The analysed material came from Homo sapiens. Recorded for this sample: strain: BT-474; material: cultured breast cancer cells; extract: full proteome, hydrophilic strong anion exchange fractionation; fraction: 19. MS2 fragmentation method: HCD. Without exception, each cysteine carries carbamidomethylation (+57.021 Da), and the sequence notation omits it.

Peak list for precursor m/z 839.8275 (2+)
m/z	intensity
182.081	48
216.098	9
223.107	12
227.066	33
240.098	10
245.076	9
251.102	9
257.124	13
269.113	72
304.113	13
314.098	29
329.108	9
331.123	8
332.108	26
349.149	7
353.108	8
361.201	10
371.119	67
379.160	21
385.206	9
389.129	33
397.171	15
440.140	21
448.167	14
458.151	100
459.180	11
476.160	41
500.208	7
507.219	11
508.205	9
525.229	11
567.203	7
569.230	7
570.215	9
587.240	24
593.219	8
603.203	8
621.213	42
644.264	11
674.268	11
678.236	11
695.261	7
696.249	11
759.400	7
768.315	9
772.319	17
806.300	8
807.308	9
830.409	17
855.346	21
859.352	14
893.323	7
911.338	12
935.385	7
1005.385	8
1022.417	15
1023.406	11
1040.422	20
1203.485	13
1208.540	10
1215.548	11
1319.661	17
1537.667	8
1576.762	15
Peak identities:
| m/z | ion |
|---|---|
| 182.081 | y1+ |
| 269.113 | y2+ |
| 397.171 | y3+ |
| 525.229 | y4+ |
| 768.315 | y7+ |
| 855.346 | y8+ |
| 1040.422 | y10+ |
| 1203.485 | y11+ |
| 245.076 | b2+ |
| 332.108 | b3+ |
| 389.129 | b4+ |
| 476.160 | b5+ |
| 696.249 | b7+ |
| 911.338 | b9+ |
| 251.102 | y2-H2O+ |
| 379.160 | y3-H2O+ |
| 507.219 | y4-H2O+ |
| 508.205 | y4-NH3+ |
| 1022.417 | y10-H2O+ |
| 1023.406 | y10-NH3+ |
| 227.066 | b2-H2O+ |
| 314.098 | b3-H2O+ |
| 371.119 | b4-H2O+ |
| 458.151 | b5-H2O+ |
| 621.213 | b6-H2O+ |
| 678.236 | b7-H2O+ |
| 806.300 | b8-H2O+ |
| 893.323 | b9-H2O+ |
| 304.113 | a3+ |
| 448.167 | a5+ |
| 216.098 | internal QS |
| 257.124 | internal QQ |
| 331.123 | internal SGGE |
| 349.149 | internal YGQ |
First choice: (ac)-SDSGSYGQSGGEQQSY
Est. probability: 99%
Modified residues: acetylation on the N-terminus
Calculated monoisotopic mass: 1677.6391 Da
Error: +0.8 ppm
Explained intensity: 70%
Bonds covered: 12 of 15
Source protein: TATA-binding protein-associated factor 2N (TAF15, Q92804)
Location: 2-17
Species: Homo sapiens
Neutral mass: 1677.640 Da
Residues whose order the peaks leave open: S1-D2, G10-E12